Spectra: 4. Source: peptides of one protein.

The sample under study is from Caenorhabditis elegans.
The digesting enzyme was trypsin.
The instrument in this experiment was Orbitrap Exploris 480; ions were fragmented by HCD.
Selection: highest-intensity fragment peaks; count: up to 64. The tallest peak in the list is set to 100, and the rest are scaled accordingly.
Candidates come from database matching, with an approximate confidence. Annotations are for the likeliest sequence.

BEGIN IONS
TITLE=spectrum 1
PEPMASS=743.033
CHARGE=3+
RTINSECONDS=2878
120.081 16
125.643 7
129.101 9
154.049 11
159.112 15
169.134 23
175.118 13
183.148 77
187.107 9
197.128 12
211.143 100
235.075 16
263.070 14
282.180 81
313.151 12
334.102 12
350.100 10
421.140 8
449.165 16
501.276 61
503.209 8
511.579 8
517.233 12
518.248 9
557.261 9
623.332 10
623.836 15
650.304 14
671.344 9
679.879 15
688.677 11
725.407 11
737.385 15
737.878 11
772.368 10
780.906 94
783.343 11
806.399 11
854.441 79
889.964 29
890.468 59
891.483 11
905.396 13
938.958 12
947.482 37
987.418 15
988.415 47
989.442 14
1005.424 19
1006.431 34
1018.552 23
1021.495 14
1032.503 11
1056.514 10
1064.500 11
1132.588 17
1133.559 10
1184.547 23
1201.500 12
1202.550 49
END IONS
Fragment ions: 175.118 y1 +R; 501.276 y4 +PTQ; 890.468 y8; 1018.552 y9 +Q; 1132.588 y10 +N; 623.332 y11++ +L; 679.879 y12++ +L; 737.385 y13++ +D; 780.906 y14++ +S; 854.441 y15++ +F; 889.964 y16++ +A; 947.482 y17++ +D; 1064.500 y19++ +SM(ox); 187.107 b2 +VS; 449.165 b4 +M(ox)D; 938.958 y17-NH3++; 1032.503 y19-CH4SO++; 159.112 a2; 350.100 int SM(ox)D; 421.140 int SM(ox)DA; 120.081 F immonium
Putative IDs:
#1 VSM(ox)DAFSDLLNQGGFKPTQR (confidence 99%)

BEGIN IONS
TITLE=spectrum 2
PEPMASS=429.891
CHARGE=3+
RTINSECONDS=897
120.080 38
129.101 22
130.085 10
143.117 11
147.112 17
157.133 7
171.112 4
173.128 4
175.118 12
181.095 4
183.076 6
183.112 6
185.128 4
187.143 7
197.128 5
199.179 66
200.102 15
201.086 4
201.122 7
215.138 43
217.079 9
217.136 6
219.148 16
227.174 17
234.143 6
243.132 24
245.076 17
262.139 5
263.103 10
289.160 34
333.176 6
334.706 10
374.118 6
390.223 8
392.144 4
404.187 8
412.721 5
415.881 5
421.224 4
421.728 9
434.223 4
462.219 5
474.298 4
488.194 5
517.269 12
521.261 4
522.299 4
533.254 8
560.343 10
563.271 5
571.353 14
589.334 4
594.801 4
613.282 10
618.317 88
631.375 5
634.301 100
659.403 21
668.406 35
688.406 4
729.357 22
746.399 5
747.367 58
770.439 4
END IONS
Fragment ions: 147.112 y1 +K; 474.298 y4 +AQK; 571.353 y5 +P; 668.406 y6 +P; 334.706 y6++; 521.261 y9++ +DEE; 594.801 y10++ +F; 129.101 y1-H2O; 130.085 y1-NH3; 390.223 y7-H2O++; 219.148 a2; 120.080 F immonium
Putative IDs:
#1 VFDEEPPAQKK (confidence 99%)

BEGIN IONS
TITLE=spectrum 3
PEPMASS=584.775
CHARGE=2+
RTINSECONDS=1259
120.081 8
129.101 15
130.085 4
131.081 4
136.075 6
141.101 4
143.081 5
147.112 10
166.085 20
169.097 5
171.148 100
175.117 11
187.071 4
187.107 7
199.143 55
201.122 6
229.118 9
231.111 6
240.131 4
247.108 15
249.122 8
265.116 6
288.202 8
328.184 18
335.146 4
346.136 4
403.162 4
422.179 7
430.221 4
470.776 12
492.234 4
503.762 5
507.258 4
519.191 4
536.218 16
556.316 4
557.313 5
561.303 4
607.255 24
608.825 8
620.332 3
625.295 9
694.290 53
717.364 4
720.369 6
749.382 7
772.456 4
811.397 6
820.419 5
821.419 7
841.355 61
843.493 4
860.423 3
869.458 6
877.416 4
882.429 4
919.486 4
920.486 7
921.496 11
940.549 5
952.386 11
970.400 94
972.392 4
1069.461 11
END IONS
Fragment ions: 175.117 y1 +R; 335.146 y2 +C(cam); 422.179 y3 +S; 536.218 y4 +N; 607.255 y5 +A; 694.290 y6 +S; 841.355 y7 +F; 970.400 y8 +E; 1069.461 y9 +V; 199.143 b2 +VV; 328.184 b3 +E; 519.191 y4-NH3; 952.386 y8-H2O; 171.148 a2; 201.122 int VE-CO; 229.118 int VE; 120.081 F immonium
Putative IDs:
#1 VVEFSANSC(cam)R (confidence 99%)

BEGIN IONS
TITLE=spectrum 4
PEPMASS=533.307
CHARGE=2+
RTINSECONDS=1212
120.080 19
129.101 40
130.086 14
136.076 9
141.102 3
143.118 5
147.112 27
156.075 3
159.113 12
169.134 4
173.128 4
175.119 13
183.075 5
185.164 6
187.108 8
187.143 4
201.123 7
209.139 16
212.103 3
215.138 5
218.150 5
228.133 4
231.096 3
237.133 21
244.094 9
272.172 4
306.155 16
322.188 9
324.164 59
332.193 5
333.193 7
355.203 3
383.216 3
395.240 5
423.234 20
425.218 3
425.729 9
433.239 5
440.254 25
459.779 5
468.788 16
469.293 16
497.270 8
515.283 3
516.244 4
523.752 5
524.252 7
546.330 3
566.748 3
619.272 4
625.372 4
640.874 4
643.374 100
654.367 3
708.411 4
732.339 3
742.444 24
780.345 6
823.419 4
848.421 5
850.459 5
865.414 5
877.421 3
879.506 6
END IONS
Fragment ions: 147.112 y1 +K; 218.150 y2 +A; 433.239 y5 +GSA; 546.330 y6 +L; 643.374 y7 +P; 322.188 y7++; 742.444 y8 +V; 879.506 y9 +H; 440.254 y9++; 187.108 b2 +SV; 324.164 b3 +H; 423.234 b4 +V; 129.101 y1-H2O; 130.086 y1-NH3; 201.123 y2-NH3; 625.372 y7-H2O; 306.155 b3-H2O; 159.113 a2; 395.240 a4; 209.139 int VH-CO; 237.133 int VH; 497.270 int PLGSAA
Putative IDs:
#1 SVHVPLGSAAK (confidence 99%)

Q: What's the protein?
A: J domain-containing protein (dnj-25, A0A486WXP9).

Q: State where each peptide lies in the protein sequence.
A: VFDEEPPAQKK (2-12), SVHVPLGSAAK (123-133), VVEFSANSCR (261-270), VSMDAFSDLLNQGGFKPTQR (652-671).

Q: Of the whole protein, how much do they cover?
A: 7% of the protein: 52 of 786 residues.